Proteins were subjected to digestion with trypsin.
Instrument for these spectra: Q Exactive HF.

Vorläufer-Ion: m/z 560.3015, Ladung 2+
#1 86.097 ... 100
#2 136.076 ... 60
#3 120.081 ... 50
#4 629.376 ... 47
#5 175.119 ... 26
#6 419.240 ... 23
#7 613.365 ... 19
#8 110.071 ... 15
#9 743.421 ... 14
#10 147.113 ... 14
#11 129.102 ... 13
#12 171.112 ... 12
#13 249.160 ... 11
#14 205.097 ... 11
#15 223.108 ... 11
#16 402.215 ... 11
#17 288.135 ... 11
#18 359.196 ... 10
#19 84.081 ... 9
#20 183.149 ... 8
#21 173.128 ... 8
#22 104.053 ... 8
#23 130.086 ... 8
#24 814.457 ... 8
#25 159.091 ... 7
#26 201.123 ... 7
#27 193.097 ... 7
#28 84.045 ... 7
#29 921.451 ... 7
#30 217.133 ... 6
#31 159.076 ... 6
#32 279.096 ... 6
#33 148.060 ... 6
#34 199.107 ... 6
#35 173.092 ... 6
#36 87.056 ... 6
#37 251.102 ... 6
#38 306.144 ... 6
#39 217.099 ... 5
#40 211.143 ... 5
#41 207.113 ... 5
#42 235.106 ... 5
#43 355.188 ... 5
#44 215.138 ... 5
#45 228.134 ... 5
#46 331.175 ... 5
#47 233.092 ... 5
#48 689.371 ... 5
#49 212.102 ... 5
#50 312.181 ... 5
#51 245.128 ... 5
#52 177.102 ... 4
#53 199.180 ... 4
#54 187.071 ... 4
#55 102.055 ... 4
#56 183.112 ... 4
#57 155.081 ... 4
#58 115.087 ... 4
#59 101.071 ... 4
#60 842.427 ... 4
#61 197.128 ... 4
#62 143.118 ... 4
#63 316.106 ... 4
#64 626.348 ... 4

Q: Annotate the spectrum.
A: [(86.10, "Imm-L/I"), (87.06, "Imm-N"), (120.08, "Imm-F"), (155.08, "internal TA-H2O"), (159.08, "internal GT"), (173.09, "internal TA"), (175.12, "y1"), (177.10, "a2"), (183.15, "internal PI-CO"), (205.10, "b2"), (211.14, "internal PI"), (212.10, "internal NP"), (217.13, "internal PF-CO"), (245.13, "internal PF"), (288.14, "b3-H2O"), (306.14, "b3"), (402.22, "y3-NH3"), (419.24, "y3"), (629.38, "y5"), (743.42, "y6"), (814.46, "y7")]

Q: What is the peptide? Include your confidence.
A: FGTANPIPFR (high, 99%)

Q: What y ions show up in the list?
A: y1, y3, y5, y6 and y7.

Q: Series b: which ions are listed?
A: b2 and b3.

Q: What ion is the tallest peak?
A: m/z 86.097, ion Imm-L/I, the immonium ion of leucine or isoleucine.

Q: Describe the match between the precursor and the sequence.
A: Theoretical m/z 560.3009; mass error +1.0 ppm.